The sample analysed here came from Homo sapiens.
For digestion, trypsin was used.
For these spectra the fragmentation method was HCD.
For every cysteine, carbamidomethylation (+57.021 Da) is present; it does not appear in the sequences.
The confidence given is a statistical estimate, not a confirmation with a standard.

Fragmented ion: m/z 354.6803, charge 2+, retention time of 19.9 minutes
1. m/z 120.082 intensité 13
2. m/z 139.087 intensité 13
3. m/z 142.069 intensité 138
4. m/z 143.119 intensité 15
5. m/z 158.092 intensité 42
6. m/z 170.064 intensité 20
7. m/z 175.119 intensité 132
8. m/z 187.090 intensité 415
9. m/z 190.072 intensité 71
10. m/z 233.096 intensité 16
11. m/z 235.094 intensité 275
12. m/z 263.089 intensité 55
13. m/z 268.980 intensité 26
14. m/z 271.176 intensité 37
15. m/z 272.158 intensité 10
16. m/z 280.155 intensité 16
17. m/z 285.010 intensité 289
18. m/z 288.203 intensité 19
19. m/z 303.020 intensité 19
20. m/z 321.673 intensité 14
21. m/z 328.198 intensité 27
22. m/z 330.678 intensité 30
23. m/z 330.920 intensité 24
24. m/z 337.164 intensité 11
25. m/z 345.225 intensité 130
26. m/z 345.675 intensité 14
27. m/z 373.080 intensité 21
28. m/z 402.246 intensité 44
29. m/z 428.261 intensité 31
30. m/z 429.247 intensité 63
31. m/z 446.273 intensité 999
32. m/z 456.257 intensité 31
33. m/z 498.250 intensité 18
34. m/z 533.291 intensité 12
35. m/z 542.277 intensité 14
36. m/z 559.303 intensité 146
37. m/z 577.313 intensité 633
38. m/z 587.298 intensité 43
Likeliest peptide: MMTGLR, probability 99%
Intensity explained: 67% | Bonds covered: 5 of 5 | Source protein: Glycosaminoglycan xylosylkinase (FAM20B, O75063) | Protein's organism: Homo sapiens | Neutral mass: 707.346 Da | Order not fixed by the main ion series: none
What each peak is:
y1+	175.12
y2+	288.20
y3+	345.23
y4+	446.27
y5+	577.31
b2+	263.09
y1-NH3+	158.09
y2-NH3+	271.18
y3-NH3+	328.20
y4-H2O+	428.26
y4-NH3+	429.25
y5-H2O+	559.30
y5-H2O++	280.16
a2+	235.09
precursor-H2O++	345.68
MT internal	233.10